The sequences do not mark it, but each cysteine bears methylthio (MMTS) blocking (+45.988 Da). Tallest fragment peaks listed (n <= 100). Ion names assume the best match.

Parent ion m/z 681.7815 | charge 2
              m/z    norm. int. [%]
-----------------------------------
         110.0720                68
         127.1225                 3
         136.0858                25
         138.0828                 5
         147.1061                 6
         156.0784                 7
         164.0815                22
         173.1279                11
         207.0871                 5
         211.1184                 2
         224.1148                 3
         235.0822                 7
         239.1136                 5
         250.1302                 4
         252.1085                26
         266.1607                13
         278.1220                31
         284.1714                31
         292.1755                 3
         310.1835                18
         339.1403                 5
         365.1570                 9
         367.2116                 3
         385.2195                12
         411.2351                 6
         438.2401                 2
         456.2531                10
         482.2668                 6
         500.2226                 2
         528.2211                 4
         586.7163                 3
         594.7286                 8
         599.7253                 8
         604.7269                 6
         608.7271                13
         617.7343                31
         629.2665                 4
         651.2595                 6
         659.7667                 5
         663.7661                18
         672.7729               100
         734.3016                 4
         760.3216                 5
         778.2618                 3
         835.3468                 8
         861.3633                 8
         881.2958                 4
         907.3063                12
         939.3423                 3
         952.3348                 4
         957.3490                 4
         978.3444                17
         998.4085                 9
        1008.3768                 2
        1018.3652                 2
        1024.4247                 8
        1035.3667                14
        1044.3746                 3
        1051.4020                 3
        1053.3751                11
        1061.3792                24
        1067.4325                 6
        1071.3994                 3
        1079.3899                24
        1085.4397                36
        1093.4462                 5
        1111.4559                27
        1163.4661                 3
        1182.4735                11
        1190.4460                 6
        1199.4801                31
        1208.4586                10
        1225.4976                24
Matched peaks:
H immonium: 110.0720
a1: 136.0858
b1: 164.0815
internal-TH-CO: 211.1184
internal-TH: 239.1136
a2: 250.1302
y2-H2O: 266.1607
b2: 278.1220
y2: 284.1714
b3: 365.1570
y3-H2O: 367.2116
y3: 385.2195
y4-H2O: 438.2401
y4: 456.2531
a4: 500.2226
b4: 528.2211
b10-H2O(2+): 599.7253
b10(2+): 608.7271
b5: 629.2665
precursor-H2O(2+): 672.7729
y6: 734.3016
b6: 778.2618
y7: 835.3468
b7: 907.3063
b8: 978.3444
y8: 998.4085
a9: 1051.4020
b9-H2O: 1061.3792
y9-H2O: 1067.4325
b9: 1079.3899
y9: 1085.4397
y10: 1199.4801
Ranked matches:
1. [Delta:H(2)C(2)]-HNSYTCEATHK, probability 35%
Measured neutral mass: 1361.548 Da

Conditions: Proteins were cut into peptides with trypsin. Note that the instrument was LTQ Orbitrap Elite.